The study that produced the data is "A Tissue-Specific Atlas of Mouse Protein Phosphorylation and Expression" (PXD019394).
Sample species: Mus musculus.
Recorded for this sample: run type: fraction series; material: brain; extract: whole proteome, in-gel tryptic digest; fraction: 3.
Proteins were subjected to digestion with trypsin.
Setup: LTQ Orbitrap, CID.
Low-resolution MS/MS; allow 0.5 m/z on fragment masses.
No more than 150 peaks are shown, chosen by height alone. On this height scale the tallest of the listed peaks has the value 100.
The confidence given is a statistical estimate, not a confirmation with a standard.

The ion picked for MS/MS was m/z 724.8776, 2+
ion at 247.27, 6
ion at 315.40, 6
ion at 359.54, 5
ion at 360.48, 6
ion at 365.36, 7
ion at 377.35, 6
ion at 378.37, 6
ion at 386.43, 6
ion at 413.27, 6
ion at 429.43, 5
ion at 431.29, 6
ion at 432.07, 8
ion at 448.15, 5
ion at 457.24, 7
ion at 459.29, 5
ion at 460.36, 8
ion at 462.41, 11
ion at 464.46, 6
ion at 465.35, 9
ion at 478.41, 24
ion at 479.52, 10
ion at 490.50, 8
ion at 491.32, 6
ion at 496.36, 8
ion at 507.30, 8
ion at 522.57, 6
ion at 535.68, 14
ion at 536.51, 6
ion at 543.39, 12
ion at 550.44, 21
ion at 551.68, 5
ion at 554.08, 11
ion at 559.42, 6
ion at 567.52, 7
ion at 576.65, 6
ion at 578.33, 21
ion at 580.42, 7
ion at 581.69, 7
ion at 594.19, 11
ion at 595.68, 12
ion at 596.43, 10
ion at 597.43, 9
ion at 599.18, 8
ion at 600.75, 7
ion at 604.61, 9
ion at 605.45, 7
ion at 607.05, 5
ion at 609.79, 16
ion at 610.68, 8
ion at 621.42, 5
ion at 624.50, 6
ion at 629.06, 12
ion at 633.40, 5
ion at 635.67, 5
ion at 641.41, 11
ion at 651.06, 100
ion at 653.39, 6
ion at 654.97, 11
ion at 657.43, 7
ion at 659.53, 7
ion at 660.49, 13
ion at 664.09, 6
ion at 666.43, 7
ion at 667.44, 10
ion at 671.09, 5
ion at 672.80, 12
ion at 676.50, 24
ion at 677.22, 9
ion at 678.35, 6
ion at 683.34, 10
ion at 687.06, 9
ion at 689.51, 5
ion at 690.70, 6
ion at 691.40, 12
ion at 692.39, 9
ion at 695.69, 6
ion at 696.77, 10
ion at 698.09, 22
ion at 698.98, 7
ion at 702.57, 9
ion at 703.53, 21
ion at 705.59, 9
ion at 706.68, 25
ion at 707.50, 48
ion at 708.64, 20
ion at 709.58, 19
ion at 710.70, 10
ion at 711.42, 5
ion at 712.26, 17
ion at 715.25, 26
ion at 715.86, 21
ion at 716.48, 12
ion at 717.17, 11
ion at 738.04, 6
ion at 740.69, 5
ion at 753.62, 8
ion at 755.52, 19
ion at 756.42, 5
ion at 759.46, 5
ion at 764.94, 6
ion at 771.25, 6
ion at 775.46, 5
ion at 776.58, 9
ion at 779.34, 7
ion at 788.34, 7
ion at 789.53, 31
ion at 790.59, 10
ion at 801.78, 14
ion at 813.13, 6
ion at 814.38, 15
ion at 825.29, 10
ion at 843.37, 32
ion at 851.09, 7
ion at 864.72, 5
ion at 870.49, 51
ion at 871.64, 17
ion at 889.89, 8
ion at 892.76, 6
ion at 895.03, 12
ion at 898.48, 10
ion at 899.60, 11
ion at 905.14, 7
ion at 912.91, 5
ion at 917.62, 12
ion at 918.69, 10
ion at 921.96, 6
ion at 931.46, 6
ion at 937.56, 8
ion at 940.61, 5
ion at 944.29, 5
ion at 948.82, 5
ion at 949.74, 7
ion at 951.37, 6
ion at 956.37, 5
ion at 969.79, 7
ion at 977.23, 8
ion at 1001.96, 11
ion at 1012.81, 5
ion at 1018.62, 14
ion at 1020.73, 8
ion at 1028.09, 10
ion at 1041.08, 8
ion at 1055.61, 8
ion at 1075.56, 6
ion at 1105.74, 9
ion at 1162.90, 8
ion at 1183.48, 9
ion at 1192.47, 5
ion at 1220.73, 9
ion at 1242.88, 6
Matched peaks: y3 377.35; b4-H2O 413.27; y5-H2O 543.39; b6 or y12²⁺ 660.49; y6 676.50; p-H2O²⁺ 715.86; b7-H2O 755.52; y7 789.53; y7 isotope 790.59; b8-H2O 870.49; b8-H2O isotope 871.64; y8-H2O 899.60; y8 917.62; y9 1018.62; b10-NH3 1055.61; y10 1105.74
Assignment: ETLSTQLDLAETK (0.99)
Modified residues: none | Chemical formula: C61H105N15O25 | Monoisotopic mass: 1447.7406 Da | Precursor error: +0.0 ppm | Protein: Rho-associated protein kinase 1 (Rock1, P70335) | Residues: 886-898 | Organism: Mus musculus | Order not shown by the fragments: E1-L3, D8-A10, E11-K13